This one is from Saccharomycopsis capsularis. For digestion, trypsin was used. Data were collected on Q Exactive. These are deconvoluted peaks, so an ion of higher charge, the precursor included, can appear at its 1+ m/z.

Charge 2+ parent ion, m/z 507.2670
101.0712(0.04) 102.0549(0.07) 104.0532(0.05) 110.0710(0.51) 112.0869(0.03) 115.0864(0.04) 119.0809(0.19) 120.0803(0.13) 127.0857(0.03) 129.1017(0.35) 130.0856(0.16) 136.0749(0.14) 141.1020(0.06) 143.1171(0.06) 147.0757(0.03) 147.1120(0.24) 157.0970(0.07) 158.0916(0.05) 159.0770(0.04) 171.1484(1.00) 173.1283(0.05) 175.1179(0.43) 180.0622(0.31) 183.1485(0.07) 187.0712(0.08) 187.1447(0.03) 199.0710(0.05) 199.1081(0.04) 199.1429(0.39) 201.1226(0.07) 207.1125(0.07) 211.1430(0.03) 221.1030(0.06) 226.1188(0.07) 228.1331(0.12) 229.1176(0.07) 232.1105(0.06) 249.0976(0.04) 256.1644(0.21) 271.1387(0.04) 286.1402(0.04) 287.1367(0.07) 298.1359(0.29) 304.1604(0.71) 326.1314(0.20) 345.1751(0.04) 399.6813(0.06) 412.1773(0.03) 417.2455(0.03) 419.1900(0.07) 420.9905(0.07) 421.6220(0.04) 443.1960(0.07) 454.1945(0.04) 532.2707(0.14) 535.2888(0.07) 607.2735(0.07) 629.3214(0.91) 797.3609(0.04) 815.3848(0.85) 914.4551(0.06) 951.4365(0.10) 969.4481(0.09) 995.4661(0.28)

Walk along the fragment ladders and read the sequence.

Precursor at m/z 507.2670 and 2+, hence neutral mass 1012.519 Da.

For the y series, read from the C-terminus and start from water plus a proton (19.018):
y1 175.1179: +156.1001 = R
y2 304.1604: +129.0425 = E
y3 419.1900: +115.0296 = D
y4 532.2707: +113.0807 = L/I
y5 629.3214: +97.0507 = P
y? 815.3848: +186.0634 = tentatively W, or A + D, or E + G, order unknown
y? 914.4551: +99.0703 = V
Remaining mass between the last y ion and MH+: 99.07 = V

Reading the b ions from the N-terminus, with a proton (1.007) as the start:
b2 199.1429: +198.1356 = a mass that would fit V + V
b3 256.1644: +57.0215 = G

The complement of y 629.3214 lies 129.05 from b 256.1644: E

Matched peptide: VVGEPIDER. Calculated mass: 1012.519 Da. Note that the steps do not separate L from I.

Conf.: 0.99
Peak labels: y(1) = 175.1179, y(2) = 304.1604, y(3) = 419.1900, y(4) = 532.2707, y(5) = 629.3214, y(7) = 815.3848, y(8) = 914.4551, b(2) = 199.1429, b(3) = 256.1644, y(1)-NH3 = 158.0916, y(2)-NH3 = 287.1367, y(7)-NH3++ = 399.6813, a(2) = 171.1484, internal VG-CO = 129.1017, internal VG = 157.0970, internal GE-CO = 159.0770, internal PI-CO = 183.1485, internal GE = 187.0712, internal ID-CO = 201.1226, internal PI = 211.1430, internal ID = 229.1176, internal VGE = 286.1402, Imm-E = 102.0549, Imm-R-NH3 = 112.0869